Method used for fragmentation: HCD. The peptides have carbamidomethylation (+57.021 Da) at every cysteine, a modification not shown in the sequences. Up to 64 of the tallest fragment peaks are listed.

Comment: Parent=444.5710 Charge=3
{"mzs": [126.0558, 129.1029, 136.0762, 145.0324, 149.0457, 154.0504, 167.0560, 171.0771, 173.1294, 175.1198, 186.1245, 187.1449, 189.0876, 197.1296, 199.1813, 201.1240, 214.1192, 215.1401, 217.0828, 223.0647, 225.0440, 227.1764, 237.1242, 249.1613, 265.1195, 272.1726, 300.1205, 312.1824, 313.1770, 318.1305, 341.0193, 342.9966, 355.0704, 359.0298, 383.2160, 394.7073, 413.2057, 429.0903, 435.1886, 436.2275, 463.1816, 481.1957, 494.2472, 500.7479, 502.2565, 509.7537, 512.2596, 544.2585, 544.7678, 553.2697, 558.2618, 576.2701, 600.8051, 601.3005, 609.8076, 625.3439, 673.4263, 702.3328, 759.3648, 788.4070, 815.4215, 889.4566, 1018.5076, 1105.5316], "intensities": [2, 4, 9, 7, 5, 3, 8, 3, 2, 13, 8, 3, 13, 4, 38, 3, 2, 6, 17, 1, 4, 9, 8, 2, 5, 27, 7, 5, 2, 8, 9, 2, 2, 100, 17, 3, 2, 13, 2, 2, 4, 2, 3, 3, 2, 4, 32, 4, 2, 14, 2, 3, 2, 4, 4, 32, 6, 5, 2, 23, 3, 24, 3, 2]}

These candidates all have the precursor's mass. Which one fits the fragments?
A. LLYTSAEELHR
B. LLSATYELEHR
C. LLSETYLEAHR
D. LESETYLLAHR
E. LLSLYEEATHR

It is C, LLSETYLEAHR. b and y ions matched: 6 for A, 8 for B, 15 for C, 4 for D and 8 for E.

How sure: firm, 99%
What each peak is: a2 (199.18) | y5 (625.34) | y4 (512.26) | y7 (889.46) | y6 (788.41) | int(SE) (217.08) | y3 (383.22) | y9++ (553.27) | int(SE-CO) (189.09) | y1 (175.12) | b2 (227.18) | immonium Y (136.08) | int(SET) (318.13) | int(TY-CO) (237.12) | int(SET-H2O) (300.12) | y2 (312.18) | int(TY) (265.12) | y10++ (609.81) | y9-H2O++ (544.26) | y8++ (509.75) | y10-NH3++ (601.30) | y8-H2O++ (500.75) | int(LS) (201.12) | y6++ (394.71) | y8 (1018.51) | y4-H2O (494.25) | y10-H2O++ (600.81) | y9 (1105.53) | int(LS-CO) (173.13) | y7-H2O++ (436.23) | int(SETY) (481.20) | y5++ (313.18)